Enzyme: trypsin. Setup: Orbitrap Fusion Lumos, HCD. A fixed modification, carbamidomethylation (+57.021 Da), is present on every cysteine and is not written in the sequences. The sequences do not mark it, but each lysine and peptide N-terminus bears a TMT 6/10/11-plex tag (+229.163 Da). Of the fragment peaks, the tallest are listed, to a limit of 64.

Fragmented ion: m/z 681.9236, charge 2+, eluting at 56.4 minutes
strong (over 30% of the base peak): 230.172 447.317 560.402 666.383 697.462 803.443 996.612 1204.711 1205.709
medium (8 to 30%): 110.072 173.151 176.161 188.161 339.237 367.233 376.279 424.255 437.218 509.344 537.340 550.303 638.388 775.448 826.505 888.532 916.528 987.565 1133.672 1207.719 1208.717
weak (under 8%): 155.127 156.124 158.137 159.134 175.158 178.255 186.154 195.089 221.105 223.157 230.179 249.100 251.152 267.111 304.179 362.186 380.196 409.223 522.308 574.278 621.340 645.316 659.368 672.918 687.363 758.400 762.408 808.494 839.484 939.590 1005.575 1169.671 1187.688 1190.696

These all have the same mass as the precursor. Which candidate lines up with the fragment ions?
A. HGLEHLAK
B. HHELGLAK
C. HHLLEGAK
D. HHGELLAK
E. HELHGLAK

A, sequence HGLEHLAK. Matched b and y ions per candidate: 14 for A, 8 for B, 6 for C, 8 for D and 8 for E.

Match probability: 99%
Interpreted peaks: y1 = 376.279, y2 = 447.317, y3 = 560.402, y4 = 697.462, y5 = 826.505, y6 = 939.590, y7 = 996.612, b1 = 367.233, b2 = 424.255, b3 = 537.340, b4 = 666.383, b5 = 803.443, b6 = 916.528, b7 = 987.565, y5-H2O = 808.494, a1 = 339.237, a3 = 509.344, a4 = 638.388, a5 = 775.448, a6 = 888.532, prec-H2O²⁺ = 672.918, internal HL-CO = 223.157, internal EH-H2O = 249.100, internal HL = 251.152, internal EH = 267.111, internal LEH-H2O = 362.186, internal LEH = 380.196, internal GLEH = 437.218, imm H = 110.072, tag ion = 230.172